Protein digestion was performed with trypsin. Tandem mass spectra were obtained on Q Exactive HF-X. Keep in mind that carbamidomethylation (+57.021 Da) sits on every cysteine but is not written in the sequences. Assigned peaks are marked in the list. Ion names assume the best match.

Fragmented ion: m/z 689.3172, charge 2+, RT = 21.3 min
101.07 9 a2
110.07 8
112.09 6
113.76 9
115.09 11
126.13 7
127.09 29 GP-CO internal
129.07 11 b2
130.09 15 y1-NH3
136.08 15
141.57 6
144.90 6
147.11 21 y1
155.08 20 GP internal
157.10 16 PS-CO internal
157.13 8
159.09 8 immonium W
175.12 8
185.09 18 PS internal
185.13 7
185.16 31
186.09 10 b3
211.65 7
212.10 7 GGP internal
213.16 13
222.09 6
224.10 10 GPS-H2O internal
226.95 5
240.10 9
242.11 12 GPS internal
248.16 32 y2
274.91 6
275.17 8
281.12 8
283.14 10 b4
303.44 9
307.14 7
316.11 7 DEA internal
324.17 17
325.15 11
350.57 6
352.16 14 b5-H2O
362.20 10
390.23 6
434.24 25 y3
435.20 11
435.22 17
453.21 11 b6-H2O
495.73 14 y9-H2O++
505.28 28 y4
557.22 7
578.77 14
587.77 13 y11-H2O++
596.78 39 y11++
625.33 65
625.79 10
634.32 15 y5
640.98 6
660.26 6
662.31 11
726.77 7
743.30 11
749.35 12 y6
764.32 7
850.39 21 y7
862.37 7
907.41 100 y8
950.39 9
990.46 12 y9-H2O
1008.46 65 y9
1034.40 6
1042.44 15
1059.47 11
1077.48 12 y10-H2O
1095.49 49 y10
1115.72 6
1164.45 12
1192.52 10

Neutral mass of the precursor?
1376.620 Da. Working: subtract the proton mass 1.00728 from the m/z, then multiply by 2.

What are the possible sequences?
#1 AGGPSTGTDEAWTK 0.99

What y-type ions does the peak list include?
y1, y2, y3, y4, y5, y6, y7, y8, y9, y10 and y11.

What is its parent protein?
Conserved protein (Rv3705c, I6XI06, Mycobacterium tuberculosis), residues 154 to 167.

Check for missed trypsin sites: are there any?
The peptide contains none.